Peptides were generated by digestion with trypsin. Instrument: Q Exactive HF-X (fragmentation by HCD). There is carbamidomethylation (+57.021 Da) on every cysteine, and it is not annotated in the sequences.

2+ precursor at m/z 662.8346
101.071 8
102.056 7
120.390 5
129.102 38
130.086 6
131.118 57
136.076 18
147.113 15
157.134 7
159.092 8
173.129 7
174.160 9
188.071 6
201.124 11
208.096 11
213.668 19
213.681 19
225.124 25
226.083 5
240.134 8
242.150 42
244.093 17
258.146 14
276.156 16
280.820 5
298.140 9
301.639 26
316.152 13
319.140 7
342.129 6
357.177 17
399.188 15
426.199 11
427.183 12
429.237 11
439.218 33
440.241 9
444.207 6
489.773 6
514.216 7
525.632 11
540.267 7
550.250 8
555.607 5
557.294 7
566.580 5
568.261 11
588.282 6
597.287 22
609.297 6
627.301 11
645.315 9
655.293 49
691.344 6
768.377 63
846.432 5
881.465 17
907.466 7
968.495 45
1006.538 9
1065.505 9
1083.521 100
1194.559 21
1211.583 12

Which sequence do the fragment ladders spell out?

The precursor is at m/z 662.8346, its charge is 2+, and its neutral mass is 1323.655 Da.

y series, read from the C-terminus, beginning at water plus a proton (19.018):
y1 147.113: +128.095 = K
y2 276.156: +129.043 = E
y3 439.218: +163.062 = Y
y4 568.261: +129.043 = E
y5 655.293: +87.032 = S
y6 768.377: +113.084 = L/I
y7 881.465: +113.088 = L/I
y8 968.495: +87.030 = S
y9 1083.521: +115.026 = D
y10 1211.583: +128.062 = Q
MH+ minus the last y ion: 113.08 = L/I

b fragments, read from the N-terminus, starting with one proton (1.007):
b2 242.150: +241.143 = a gap, perhaps L/I + Q
b3 357.177: +115.027 = D
b4 444.207: +87.030 = S
b5 557.294: +113.087 = L/I

The peptide comes out as IQDSILSEYEK, calculated mass 1323.656 Da. The steps do not tell L from I, so the letters chosen there are not shown by the ladders.

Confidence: confident
Peak labels:
  147.113 y1
  276.156 y2
  439.218 y3
  568.261 y4
  655.293 y5
  768.377 y6
  881.465 y7
  968.495 y8
  1083.521 y9
  1211.583 y10
  242.150 b2
  357.177 b3
  444.207 b4
  557.294 b5
  129.102 y1-H2O
  130.086 y1-NH3
  258.146 y2-H2O
  550.250 y4-H2O
  1065.505 y9-H2O
  1194.559 y10-NH3
  597.287 y10-H2O^2+
  225.124 b2-NH3
  426.199 b4-H2O
  427.183 b4-NH3
  540.267 b5-NH3
  173.129 internal SI-CO
  201.124 internal SI
  244.093 internal QD
  298.140 internal DSI-H2O
  316.152 internal DSI
  429.237 internal DSIL
  101.071 imm(Q)
  102.056 imm(E)
  136.076 imm(Y)